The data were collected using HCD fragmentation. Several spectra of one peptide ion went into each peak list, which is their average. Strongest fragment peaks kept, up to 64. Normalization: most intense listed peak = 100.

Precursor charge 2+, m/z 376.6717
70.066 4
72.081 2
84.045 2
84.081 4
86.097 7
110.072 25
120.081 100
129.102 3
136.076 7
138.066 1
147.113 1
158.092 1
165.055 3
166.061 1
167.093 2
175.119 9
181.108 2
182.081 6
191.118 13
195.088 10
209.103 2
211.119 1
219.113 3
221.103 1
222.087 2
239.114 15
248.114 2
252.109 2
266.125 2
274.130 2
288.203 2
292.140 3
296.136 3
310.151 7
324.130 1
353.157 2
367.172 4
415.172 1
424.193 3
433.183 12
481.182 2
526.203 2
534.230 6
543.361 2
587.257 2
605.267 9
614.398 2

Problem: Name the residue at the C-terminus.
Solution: Tyrosine, i.e. Y.

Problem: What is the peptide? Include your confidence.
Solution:
#1 FATHGGY | 99%

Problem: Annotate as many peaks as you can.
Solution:
m/z 182.081: y1 +Y
m/z 433.183: y4 +HGG
m/z 534.230: y5 +T
m/z 605.267: y6 +A
m/z 219.113: b2 +FA
m/z 415.172: y4-18
m/z 587.257: y6-18
m/z 191.118: a2
m/z 167.093: int. HG-28
m/z 195.088: int. HG
m/z 211.119: int. TH-28
m/z 221.103: int. TH-18
m/z 239.114: int. TH
m/z 252.109: int. HGG
m/z 292.140: int. ATH-18
m/z 296.136: int. THG
m/z 310.151: int. ATH
m/z 353.157: int. THGG
m/z 367.172: int. ATHG
m/z 110.072: immonium H
m/z 120.081: immonium F
m/z 136.076: immonium Y

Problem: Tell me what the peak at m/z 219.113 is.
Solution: m/z 219.113 is assigned as b2, that is, the first 2 residues (FA), charge 1+.

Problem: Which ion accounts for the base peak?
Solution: Peak at m/z 120.081, assigned immonium F: the immonium ion of phenylalanine.

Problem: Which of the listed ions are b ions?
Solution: b2.

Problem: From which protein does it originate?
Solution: Bifunctional aldehyde-alcohol dehydrogenase AdhE (adhE, P0A9Q7), residues 266 to 272.